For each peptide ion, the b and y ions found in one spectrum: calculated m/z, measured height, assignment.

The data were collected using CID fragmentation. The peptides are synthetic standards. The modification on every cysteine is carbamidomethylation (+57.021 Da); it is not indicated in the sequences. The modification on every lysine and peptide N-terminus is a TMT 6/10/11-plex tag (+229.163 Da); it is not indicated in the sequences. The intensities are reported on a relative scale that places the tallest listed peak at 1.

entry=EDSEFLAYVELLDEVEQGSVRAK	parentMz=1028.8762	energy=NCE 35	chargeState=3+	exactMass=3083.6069
359.21 ... 0.08 "b1"
376.28 ... 0.58 "y1"
447.31 ... 0.17 "y2"
474.24 ... 0.42 "b2"
487.80 ... 0.33 "y7(2+)"
552.32 ... 0.42 "y8(2+)"
603.41 ... 0.25 "y3"
666.38 ... 1.00 "y10(2+)"
690.31 ... 0.25 "b4"
723.89 ... 0.25 "y11(2+)"
780.43 ... 0.25 "y12(2+)"
789.51 ... 0.17 "y5"
837.38 ... 0.67 "b5"
846.54 ... 0.42 "y6"
901.50 ... 0.42 "y14(2+)"
950.47 ... 0.83 "b6"
951.03 ... 0.67 "y15(2+)"
974.59 ... 0.67 "y7"
1021.50 ... 0.58 "b7"
1068.08 ... 0.42 "y17(2+)"
1103.64 ... 0.42 "y8"
1124.62 ... 0.17 "y18(2+)"
1184.57 ... 0.50 "b8"
1198.16 ... 0.25 "y19(2+)"
1202.71 ... 0.25 "y9"
1262.68 ... 0.17 "y20(2+)"
1283.64 ... 0.33 "b9"
1306.19 ... 0.67 "y21(2+)"
1319.66 ... 0.33 "b21(2+)"
1331.75 ... 0.25 "y10"
1363.71 ... 0.42 "y22(2+)"
1412.68 ... 0.17 "b10"
1446.78 ... 0.42 "y11"
1525.76 ... 0.17 "b11"
1559.86 ... 0.17 "y12"
1753.87 ... 0.17 "b13"
1901.05 ... 0.33 "y15"
//

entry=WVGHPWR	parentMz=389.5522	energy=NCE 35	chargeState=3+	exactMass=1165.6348
175.12 ... 0.05 "y1"
229.63 ... 0.43 "y3(2+)"
298.16 ... 0.06 "y4(2+)"
326.67 ... 0.02 "y5(2+)"
355.20 ... 0.48 "b4(2+)"
361.20 ... 0.13 "y2"
376.20 ... 0.02 "y6(2+)"
416.25 ... 0.01 "b1"
458.25 ... 1.00 "y3"
496.77 ... 0.01 "b6(2+)"
515.32 ... 0.03 "b2"
572.34 ... 0.36 "b3"
595.31 ... 0.01 "y4"
709.40 ... 0.13 "b4"
//

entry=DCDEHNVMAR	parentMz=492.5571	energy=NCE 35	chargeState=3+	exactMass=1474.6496
175.12 ... 0.11 "y1"
246.16 ... 0.05 "y2"
345.20 ... 0.11 "b1"
364.19 ... 0.29 "y6(2+)"
377.20 ... 0.31 "y3"
428.71 ... 0.58 "y7(2+)"
443.68 ... 0.52 "b5(2+)"
476.26 ... 0.29 "y4"
486.22 ... 0.02 "y8(2+)"
500.70 ... 0.16 "b6(2+)"
505.23 ... 0.02 "b2"
550.24 ... 0.19 "b7(2+)"
566.24 ... 0.18 "y9(2+)"
590.31 ... 0.61 "y5"
615.76 ... 0.05 "b8(2+)"
620.25 ... 1.00 "b3"
651.28 ... 0.08 "b9(2+)"
727.37 ... 0.04 "y6"
749.30 ... 0.30 "b4"
886.36 ... 0.01 "b5"
//

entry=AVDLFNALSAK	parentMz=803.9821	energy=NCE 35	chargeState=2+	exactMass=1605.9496
301.21 ... 0.15 "b1"
376.28 ... 0.20 "y1"
400.28 ... 0.15 "b2"
416.76 ... 0.03 "y6(2+)"
447.31 ... 0.16 "y2"
515.30 ... 1.00 "b3"
534.34 ... 0.35 "y3"
628.39 ... 0.28 "b4"
647.43 ... 0.29 "y4"
718.47 ... 0.22 "y5"
775.46 ... 0.46 "b5"
832.51 ... 0.34 "y6"
889.50 ... 0.27 "b6"
960.54 ... 0.35 "b7"
979.58 ... 0.39 "y7"
1073.62 ... 0.29 "b8"
1092.66 ... 0.90 "y8"
1160.65 ... 0.12 "b9"
1207.69 ... 0.29 "y9"
1231.69 ... 0.05 "b10"
1306.76 ... 0.17 "y10"
//

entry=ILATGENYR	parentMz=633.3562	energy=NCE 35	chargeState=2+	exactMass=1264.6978
338.18 ... 0.04 "y2"
343.25 ... 0.51 "b1"
452.23 ... 0.43 "y3"
456.34 ... 0.40 "b2"
527.38 ... 0.41 "b3"
581.27 ... 0.03 "y4"
638.29 ... 0.03 "y5"
685.44 ... 0.12 "b5"
739.34 ... 0.27 "y6"
810.37 ... 0.51 "y7"
814.49 ... 0.49 "b6"
923.46 ... 1.00 "y8"
928.53 ... 0.32 "b7"
1091.59 ... 0.12 "b8"
//